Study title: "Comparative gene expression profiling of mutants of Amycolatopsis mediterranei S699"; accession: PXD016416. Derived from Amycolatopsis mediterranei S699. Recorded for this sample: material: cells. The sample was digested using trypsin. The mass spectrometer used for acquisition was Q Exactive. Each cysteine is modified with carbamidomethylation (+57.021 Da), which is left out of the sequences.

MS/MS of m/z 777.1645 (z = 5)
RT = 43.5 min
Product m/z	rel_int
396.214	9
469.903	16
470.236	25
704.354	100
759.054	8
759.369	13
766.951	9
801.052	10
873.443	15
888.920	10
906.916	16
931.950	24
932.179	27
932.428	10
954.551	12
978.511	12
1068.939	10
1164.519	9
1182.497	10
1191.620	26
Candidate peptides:
1. GTTASNDHGEAEISLASGHDGEPQLPGTFVDYEARPR (weak, 60%)
Neutral mass: 3880.786 Da
Explained peaks:
y12++	704.354
y12+++ 13C	470.236
y12+++	469.903
y15++	873.443
b22++	1068.939
y6++	396.214